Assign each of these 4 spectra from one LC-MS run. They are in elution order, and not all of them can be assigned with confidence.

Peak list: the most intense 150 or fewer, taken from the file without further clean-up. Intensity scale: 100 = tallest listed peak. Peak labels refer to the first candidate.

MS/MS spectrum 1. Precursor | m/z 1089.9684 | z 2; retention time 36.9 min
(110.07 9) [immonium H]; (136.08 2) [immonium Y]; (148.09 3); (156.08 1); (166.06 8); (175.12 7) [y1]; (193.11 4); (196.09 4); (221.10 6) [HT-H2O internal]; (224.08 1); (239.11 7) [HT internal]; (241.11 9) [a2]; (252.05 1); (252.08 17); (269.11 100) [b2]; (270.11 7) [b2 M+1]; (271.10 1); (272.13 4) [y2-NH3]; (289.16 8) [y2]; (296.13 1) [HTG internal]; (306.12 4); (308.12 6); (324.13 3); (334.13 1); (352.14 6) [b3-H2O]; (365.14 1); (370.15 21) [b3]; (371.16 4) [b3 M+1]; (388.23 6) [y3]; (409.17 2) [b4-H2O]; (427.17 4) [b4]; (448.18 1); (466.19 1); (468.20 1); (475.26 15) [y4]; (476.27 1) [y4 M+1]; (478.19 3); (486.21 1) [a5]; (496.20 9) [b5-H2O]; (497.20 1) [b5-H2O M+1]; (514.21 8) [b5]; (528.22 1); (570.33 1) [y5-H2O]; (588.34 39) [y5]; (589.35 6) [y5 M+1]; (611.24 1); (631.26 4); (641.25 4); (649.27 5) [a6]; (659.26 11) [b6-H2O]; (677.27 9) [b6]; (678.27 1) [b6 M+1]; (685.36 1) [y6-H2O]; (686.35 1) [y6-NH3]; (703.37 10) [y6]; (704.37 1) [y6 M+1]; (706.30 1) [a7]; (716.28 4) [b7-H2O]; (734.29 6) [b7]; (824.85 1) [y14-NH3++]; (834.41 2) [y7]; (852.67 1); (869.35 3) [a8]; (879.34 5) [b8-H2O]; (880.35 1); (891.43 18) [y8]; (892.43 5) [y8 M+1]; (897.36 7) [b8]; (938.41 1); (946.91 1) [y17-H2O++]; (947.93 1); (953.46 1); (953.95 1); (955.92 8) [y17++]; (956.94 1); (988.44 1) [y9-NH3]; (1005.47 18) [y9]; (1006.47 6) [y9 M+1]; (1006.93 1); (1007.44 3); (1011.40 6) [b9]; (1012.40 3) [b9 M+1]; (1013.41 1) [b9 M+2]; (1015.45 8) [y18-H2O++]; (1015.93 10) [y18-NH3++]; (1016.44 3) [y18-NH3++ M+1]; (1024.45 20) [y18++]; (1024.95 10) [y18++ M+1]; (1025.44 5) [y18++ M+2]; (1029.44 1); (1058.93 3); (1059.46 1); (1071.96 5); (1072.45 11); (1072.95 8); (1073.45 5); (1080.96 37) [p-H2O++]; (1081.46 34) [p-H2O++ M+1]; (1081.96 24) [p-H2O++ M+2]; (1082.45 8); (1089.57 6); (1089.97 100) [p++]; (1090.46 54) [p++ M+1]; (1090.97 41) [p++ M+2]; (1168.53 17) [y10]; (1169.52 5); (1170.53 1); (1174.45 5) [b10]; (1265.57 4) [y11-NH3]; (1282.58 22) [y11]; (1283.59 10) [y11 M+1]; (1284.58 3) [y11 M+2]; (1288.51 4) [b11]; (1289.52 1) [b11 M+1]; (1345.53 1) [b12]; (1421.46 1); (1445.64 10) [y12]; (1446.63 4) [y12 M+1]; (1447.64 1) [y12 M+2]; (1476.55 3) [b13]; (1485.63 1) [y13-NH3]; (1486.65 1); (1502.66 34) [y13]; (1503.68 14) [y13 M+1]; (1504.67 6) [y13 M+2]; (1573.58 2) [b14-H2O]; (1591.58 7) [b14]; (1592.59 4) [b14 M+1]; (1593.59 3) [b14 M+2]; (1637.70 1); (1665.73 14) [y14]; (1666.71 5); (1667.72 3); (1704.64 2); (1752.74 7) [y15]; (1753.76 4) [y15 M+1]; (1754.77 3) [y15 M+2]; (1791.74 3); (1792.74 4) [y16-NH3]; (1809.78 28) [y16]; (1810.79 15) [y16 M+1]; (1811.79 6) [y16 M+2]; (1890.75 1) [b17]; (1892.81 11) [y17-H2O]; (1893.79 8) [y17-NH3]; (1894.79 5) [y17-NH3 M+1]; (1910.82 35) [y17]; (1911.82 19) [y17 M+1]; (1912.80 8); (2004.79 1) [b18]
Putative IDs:
* MHTGSYGYNYNGMDLSVNR, probability 99%
Precursor error: -1.7 ppm | Cleavages seen: 18 of 18 | Organism: Homo sapiens

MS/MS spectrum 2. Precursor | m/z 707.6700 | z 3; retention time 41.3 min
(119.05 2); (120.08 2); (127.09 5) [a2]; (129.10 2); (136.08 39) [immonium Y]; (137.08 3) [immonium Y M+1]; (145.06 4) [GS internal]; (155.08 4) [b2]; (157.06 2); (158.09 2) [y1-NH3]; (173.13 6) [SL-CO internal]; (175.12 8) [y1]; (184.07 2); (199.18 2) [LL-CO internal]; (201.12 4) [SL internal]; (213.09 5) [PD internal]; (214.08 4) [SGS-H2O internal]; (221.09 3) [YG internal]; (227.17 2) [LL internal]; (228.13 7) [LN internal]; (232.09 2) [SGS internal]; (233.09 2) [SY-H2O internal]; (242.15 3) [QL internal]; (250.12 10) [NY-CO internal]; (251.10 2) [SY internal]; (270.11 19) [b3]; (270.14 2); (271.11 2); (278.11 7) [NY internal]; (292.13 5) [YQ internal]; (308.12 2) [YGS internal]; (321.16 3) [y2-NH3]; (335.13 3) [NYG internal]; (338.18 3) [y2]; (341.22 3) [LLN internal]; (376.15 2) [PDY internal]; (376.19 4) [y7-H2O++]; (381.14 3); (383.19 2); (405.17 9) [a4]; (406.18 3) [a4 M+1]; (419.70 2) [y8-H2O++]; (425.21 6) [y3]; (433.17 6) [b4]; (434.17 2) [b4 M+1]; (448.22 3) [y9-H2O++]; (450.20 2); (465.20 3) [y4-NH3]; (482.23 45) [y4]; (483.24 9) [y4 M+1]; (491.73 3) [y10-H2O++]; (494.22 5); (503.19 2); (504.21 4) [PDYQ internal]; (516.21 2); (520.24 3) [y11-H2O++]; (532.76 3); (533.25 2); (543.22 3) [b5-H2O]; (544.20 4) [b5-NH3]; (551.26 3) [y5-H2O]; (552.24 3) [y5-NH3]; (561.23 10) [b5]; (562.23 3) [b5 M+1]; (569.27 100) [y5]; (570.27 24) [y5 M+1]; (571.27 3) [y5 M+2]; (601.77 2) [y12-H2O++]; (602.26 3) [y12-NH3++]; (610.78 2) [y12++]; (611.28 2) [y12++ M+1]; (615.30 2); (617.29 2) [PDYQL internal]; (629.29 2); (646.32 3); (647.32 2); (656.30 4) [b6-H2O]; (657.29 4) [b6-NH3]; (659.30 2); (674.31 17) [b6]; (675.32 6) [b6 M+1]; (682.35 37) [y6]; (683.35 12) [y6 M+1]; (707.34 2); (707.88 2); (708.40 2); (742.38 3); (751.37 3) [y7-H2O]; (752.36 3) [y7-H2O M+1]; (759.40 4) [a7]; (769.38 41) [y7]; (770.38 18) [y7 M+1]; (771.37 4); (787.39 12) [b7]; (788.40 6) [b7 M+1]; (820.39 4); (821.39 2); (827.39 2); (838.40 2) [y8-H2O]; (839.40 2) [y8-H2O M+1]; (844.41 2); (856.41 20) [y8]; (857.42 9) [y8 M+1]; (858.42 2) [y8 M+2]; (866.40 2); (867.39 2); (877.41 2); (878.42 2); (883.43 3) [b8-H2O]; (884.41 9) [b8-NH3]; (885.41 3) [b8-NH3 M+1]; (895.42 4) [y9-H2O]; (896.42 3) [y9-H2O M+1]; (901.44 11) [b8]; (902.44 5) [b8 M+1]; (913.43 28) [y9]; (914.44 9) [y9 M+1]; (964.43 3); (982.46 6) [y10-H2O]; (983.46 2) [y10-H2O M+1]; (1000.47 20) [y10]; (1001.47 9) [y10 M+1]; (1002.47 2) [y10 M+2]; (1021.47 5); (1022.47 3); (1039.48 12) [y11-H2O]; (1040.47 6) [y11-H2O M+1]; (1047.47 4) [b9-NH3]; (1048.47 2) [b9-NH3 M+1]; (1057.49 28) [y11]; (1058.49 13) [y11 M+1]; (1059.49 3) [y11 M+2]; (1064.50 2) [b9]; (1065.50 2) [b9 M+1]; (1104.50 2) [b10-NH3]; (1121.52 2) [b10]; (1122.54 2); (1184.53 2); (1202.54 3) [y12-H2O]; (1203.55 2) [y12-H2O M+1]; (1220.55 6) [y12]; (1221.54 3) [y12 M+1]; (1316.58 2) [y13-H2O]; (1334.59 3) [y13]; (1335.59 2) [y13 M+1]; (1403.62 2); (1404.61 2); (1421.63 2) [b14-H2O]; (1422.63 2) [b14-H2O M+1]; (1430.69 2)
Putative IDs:
* GPDYQLLNYGSGSSLSGSYR, probability 99%
Precursor error: +3.3 ppm | Cleavages seen: 18 of 19 | Organism: Homo sapiens

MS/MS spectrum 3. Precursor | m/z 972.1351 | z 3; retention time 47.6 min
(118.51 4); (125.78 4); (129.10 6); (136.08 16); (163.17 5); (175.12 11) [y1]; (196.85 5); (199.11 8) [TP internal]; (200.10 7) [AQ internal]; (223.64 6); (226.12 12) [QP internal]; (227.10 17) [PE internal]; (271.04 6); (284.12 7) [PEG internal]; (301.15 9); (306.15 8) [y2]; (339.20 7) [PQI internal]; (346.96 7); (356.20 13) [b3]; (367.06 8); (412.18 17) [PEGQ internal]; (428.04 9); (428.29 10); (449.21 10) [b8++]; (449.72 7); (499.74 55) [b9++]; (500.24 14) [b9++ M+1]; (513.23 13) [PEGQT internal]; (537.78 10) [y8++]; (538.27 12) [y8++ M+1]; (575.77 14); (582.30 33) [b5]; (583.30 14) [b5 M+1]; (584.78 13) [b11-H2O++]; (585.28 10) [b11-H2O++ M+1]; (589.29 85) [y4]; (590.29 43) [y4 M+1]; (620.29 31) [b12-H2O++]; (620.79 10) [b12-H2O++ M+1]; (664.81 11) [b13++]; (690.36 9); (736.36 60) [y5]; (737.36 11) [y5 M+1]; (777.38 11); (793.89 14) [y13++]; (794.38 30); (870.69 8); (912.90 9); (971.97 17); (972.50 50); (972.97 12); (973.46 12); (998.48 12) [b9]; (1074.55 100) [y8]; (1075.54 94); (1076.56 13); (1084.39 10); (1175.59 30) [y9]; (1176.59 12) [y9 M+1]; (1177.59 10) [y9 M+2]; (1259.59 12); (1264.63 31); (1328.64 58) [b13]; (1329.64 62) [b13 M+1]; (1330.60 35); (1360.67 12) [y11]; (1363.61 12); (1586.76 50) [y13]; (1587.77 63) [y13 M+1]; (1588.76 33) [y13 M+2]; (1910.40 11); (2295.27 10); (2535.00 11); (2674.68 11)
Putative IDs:
* RAQPEPM[Oxidation]ATSTAAPEGQTPQIFPWMR, probability 90%
Precursor error: -2.3 ppm | Cleavages seen: 12 of 25 | Organism: Homo sapiens

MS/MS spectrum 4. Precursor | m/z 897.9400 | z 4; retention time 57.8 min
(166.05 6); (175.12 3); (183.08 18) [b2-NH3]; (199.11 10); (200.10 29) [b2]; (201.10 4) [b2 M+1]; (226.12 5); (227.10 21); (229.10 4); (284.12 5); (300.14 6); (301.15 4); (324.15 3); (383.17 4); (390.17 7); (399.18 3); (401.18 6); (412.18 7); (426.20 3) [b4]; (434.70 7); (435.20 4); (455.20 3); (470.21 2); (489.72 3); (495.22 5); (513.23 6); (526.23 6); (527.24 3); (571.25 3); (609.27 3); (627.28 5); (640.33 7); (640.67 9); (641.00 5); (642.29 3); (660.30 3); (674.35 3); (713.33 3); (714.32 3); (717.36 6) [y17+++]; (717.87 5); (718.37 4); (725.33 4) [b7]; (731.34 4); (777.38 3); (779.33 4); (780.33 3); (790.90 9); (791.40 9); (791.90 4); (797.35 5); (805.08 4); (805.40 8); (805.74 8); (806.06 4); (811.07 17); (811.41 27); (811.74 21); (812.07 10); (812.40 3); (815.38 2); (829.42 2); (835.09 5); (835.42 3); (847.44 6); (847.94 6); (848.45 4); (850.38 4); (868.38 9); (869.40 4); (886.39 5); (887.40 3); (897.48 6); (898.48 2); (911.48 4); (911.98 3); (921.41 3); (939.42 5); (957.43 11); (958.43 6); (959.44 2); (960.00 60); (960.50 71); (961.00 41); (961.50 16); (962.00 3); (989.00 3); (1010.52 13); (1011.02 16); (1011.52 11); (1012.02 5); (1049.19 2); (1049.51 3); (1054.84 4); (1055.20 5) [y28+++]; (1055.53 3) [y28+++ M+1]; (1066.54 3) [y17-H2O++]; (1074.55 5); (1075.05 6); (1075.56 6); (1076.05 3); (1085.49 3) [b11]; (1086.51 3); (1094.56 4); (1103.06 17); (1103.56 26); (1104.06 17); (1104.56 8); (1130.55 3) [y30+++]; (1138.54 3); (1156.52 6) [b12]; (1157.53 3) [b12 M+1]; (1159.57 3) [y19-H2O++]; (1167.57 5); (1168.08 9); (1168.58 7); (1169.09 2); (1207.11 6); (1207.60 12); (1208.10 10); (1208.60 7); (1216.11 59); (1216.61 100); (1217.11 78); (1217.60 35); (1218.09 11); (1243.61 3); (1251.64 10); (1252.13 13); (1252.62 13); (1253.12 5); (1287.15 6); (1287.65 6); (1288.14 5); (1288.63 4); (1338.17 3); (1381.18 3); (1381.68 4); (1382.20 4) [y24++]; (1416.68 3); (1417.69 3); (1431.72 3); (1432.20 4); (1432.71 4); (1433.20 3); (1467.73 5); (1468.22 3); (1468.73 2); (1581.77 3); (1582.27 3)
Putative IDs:
* AQPEPMATSTAAPEGQTPQIFPWM[Oxidation]RKLHISHD, probability 60%
* another sequence or form, probability 40%

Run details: Species of origin: Homo sapiens. Tandem mass spectra were obtained by HCD.